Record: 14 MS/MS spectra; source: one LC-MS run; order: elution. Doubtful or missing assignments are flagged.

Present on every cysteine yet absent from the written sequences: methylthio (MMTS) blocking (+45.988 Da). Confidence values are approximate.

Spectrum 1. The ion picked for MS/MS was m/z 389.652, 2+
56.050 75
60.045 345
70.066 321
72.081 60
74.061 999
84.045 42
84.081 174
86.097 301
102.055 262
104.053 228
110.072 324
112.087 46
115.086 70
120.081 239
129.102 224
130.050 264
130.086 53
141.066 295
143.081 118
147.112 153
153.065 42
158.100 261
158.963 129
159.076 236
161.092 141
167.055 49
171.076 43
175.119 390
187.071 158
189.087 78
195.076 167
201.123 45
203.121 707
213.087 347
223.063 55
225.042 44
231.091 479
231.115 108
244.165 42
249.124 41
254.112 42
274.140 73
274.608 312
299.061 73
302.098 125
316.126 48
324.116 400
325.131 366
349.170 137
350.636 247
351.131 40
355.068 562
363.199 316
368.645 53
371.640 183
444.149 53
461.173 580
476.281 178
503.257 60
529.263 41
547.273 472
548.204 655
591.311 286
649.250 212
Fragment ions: nothing assigned
Proposed peptide: unknown
Observed mass: 777.289 Da

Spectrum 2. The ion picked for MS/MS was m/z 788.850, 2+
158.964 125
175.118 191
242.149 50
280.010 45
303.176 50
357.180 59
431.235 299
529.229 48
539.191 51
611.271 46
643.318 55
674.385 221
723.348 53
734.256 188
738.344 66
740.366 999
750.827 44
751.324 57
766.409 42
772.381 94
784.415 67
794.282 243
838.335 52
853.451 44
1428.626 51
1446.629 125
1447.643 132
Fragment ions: nothing assigned
Proposed peptide: unassigned
Observed mass: 1575.685 Da

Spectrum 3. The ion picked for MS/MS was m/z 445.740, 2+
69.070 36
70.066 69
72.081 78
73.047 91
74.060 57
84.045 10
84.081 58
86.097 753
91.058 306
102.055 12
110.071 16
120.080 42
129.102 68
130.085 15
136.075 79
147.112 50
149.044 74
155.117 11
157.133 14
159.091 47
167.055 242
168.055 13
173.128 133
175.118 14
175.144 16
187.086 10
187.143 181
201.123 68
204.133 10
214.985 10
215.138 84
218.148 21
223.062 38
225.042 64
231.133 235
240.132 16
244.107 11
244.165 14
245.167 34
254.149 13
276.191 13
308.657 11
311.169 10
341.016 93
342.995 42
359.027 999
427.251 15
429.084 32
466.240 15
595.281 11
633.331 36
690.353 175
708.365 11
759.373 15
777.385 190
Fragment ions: {"y1 +K": 147.11, "y2 +G": 204.13, "y6": 633.33, "y7 +G": 690.35, "y8 +S": 777.39, "b2 +IS": 201.12, "y1-H2O": 129.10, "y1-NH3": 130.09, "y6-NH3²⁺": 308.66, "y8-H2O": 759.37, "b3-H2O": 240.13, "a2": 173.13, "imm(E-H2O)": 84.05, "imm(K-NH3)": 84.08, "imm(L/I)": 86.10, "imm(E)": 102.06}
Proposed peptide: ISGGERSGK (prob. 75%)
Observed mass: 889.465 Da

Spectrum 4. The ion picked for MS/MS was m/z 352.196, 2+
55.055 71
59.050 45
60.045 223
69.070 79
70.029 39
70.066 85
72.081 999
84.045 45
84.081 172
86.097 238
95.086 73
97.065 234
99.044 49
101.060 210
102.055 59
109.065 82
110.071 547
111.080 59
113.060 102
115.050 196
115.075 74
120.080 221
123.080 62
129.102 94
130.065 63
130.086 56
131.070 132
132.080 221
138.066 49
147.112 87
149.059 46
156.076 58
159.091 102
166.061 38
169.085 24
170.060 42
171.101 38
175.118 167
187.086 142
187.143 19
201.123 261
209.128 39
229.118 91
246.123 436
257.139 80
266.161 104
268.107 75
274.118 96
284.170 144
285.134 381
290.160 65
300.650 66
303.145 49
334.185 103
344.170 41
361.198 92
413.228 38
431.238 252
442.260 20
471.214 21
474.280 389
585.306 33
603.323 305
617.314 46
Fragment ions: nothing assigned
Proposed peptide: none found
Observed mass: 702.377 Da

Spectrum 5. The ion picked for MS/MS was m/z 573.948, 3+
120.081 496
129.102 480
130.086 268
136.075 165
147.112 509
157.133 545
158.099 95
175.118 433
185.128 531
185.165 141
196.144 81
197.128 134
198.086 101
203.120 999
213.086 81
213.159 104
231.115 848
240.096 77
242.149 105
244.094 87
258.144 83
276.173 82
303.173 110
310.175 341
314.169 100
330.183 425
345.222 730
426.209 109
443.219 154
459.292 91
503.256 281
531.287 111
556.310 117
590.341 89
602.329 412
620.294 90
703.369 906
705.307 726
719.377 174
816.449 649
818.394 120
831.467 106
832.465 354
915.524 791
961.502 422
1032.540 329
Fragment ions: nothing assigned
Proposed peptide: not identified
Observed mass: 1718.822 Da

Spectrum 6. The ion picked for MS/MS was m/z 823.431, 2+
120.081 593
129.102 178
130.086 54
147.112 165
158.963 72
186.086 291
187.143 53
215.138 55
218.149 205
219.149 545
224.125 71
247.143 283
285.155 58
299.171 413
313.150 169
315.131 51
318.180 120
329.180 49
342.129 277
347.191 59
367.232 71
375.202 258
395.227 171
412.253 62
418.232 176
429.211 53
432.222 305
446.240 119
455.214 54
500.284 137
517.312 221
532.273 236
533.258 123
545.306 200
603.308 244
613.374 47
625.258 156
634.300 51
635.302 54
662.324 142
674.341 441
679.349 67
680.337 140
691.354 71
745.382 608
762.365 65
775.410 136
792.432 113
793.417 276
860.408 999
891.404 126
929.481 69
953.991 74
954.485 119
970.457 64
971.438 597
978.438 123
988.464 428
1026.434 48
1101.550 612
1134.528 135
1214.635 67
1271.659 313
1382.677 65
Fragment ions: nothing assigned
Proposed peptide: no confident match
Observed mass: 1644.847 Da

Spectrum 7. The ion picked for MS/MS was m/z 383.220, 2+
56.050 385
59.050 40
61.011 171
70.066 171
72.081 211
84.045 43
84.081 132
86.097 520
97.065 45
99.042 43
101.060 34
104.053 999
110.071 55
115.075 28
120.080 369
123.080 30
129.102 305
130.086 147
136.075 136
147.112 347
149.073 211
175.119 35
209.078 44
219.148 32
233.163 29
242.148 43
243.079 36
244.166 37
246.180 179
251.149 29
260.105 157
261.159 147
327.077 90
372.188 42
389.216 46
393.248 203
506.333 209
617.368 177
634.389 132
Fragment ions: nothing assigned
Proposed peptide: not identified
Observed mass: 764.425 Da

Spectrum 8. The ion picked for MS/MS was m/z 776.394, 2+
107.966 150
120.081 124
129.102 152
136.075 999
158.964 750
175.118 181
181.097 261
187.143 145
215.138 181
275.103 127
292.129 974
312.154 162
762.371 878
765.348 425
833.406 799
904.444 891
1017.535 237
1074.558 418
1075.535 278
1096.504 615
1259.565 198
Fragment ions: nothing assigned
Proposed peptide: no peptide assigned
Observed mass: 1550.773 Da

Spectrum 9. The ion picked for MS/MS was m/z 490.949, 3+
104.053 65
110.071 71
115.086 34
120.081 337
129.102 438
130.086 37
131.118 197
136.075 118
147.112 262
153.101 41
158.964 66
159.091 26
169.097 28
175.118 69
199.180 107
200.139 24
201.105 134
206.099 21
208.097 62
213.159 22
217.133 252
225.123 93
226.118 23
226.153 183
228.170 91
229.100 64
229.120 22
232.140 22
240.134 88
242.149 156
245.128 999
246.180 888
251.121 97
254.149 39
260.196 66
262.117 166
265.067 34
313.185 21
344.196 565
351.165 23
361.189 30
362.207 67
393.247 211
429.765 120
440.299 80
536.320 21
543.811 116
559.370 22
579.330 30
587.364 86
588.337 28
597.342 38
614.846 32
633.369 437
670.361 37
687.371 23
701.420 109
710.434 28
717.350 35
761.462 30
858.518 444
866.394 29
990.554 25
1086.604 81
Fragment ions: nothing assigned
Proposed peptide: none found
Observed mass: 1469.825 Da

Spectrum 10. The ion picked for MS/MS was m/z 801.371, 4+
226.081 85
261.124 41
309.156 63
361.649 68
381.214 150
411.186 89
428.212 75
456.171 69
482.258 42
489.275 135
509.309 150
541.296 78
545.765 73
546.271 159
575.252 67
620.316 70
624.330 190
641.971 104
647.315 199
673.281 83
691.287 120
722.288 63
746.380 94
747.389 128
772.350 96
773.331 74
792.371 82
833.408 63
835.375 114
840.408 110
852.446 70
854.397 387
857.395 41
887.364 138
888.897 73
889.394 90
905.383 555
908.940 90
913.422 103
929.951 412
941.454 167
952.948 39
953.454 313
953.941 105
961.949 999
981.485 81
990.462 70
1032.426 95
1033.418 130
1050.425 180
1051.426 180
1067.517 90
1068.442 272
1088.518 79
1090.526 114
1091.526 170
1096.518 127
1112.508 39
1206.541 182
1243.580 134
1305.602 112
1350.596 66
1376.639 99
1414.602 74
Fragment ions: nothing assigned
Proposed peptide: unidentified
Observed mass: 3201.455 Da

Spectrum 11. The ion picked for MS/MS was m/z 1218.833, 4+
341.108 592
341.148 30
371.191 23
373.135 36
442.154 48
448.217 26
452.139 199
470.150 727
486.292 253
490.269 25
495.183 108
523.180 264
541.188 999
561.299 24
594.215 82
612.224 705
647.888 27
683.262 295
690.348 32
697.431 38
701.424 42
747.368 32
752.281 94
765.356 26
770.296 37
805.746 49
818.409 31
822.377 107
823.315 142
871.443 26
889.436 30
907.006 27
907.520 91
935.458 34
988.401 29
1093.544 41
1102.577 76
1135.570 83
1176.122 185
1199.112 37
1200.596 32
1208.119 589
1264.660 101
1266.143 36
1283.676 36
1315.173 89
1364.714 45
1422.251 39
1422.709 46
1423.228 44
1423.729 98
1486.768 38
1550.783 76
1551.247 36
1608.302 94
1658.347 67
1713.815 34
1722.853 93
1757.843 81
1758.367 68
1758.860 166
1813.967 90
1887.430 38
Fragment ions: nothing assigned
Proposed peptide: no peptide assigned
Observed mass: 4871.303 Da

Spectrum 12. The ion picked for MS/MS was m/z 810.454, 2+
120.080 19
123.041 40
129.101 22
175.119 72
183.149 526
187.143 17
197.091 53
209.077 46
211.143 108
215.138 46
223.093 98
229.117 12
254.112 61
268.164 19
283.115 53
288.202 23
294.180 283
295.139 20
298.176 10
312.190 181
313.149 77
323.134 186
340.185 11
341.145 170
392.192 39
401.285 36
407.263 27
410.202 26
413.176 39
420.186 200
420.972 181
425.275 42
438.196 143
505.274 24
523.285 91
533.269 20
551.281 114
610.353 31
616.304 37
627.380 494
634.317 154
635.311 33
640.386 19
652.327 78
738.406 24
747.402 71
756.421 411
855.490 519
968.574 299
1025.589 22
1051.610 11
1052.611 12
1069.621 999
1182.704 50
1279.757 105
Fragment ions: nothing assigned
Proposed peptide: not identified
Observed mass: 1618.893 Da

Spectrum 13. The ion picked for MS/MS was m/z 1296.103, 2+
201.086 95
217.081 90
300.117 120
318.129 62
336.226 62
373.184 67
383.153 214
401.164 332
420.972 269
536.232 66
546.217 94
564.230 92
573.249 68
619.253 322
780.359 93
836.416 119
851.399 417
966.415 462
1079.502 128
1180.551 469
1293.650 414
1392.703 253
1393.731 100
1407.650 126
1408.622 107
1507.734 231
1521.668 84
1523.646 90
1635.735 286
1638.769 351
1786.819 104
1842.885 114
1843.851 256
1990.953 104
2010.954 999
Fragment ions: nothing assigned
Proposed peptide: no confident match
Observed mass: 2590.191 Da

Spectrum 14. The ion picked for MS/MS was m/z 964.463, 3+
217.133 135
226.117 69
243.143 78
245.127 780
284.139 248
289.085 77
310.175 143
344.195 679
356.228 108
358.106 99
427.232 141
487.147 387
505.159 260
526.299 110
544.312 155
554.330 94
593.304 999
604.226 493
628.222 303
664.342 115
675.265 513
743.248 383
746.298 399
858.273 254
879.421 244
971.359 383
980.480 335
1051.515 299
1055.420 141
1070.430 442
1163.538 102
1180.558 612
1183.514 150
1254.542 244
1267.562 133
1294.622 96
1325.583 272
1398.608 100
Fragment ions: nothing assigned
Proposed peptide: none found
Observed mass: 2890.367 Da

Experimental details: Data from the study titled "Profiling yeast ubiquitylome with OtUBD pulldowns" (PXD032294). Sample organism: Saccharomyces cerevisiae. Experimental condition: material: whole cell lysate, affinity pulldown eluate; medium: YPD; time: mid-exponential phase. Peptides were produced with trypsin as the protease. For these measurements the instrument was Q Exactive.